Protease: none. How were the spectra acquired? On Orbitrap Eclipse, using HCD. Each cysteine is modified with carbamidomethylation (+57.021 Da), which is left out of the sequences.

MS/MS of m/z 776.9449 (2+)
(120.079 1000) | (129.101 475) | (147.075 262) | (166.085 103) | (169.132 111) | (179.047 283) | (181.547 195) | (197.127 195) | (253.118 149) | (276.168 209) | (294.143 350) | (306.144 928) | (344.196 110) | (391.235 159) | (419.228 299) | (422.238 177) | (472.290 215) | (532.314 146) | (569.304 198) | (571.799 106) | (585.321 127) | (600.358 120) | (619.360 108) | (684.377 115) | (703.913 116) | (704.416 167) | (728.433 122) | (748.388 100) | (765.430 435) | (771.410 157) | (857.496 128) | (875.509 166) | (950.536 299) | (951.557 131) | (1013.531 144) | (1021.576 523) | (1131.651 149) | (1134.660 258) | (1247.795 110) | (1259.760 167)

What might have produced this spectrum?
TGFLLAGKPVFKFQ
Assignment confidence: very high

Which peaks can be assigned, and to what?
y1 +Q 147.075
y2 +F 294.143
y3 +K 422.238
y4 +F 569.304
y6 +PV 765.430
y8 +GK 950.536
y9 +A 1021.576
y10 +L 1134.660
b3 +TGF 306.144
b4 +L 419.228
b5 +L 532.314
b11 1131.651
b12 +K 1259.760
b13²⁺ +F 703.913
a4 391.235
internal-PV-CO 169.132
internal-PV 197.127
internal-FK 276.168
internal-PVF 344.196
internal-KPVF 472.290
internal-PVFKF 619.360
immonium F 120.079
b13²⁺ iso1 704.416

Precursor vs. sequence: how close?
The calculated m/z comes out at 776.9479, for an error of -3.9 ppm.

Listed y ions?
y1, y2, y3, y4, y6, y8, y9 and y10.

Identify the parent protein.
Secretoglobin family 1D member 1 (SCGB1D1, O95968), residues 32 to 45.